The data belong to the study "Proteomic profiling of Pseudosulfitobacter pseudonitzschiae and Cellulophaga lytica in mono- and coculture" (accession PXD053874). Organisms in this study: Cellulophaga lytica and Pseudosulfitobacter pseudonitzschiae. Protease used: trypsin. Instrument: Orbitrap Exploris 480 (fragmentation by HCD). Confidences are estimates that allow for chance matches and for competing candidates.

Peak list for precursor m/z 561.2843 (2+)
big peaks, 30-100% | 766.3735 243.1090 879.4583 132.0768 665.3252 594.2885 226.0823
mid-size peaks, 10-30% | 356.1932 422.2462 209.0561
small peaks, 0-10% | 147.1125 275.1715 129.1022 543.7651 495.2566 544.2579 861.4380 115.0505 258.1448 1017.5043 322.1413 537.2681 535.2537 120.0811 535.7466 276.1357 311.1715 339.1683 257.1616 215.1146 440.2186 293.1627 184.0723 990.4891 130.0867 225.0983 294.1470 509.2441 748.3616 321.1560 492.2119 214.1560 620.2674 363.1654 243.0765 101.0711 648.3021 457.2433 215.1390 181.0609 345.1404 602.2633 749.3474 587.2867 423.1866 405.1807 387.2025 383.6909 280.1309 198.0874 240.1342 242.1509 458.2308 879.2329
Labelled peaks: y1+ +K = 147.1125, y2+ +Q = 275.1715, y4+ +DF = 537.2681, y5+ +G = 594.2885, y6+ +A = 665.3252, y7+ +T = 766.3735, y7++ = 383.6909, y8+ +L = 879.4583, b2+ +NQ = 243.1090, b3+ +L = 356.1932, b4+ +T = 457.2433, y1-H2O+ = 129.1022, y1-NH3+ = 130.0867, y2-H2O+ = 257.1616, y2-NH3+ = 258.1448, y6-NH3+ = 648.3021, y7-H2O+ = 748.3616, y7-NH3+ = 749.3474, y9-NH3+ = 990.4891, y9-H2O++ = 495.2566, b2-H2O+ = 225.0983, b2-NH3+ = 226.0823, b3-NH3+ = 339.1683, b4-NH3+ = 440.2186, a2+ = 215.1146, internal QL-CO = 214.1560, internal LT = 215.1390, internal QL = 242.1509, internal FQ = 276.1357, internal TAGD = 345.1404, Imm-Q = 101.0711, Imm-F = 120.0811
First choice: NQLTAGDFQK
Posterior probability: 99%
Mods: none; Chemical formula: C48H76N14O17; Calculated mass: 1120.5513 Da; Error: +2.5 ppm; Cleavages seen: 7 of 9; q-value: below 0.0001; Protein match: DNA-directed RNA polymerase subunit alpha (rpoA, F0RF18); Position in protein: 108-117; Taxon: Cellulophaga lytica; Precursor neutral mass: 1120.554 Da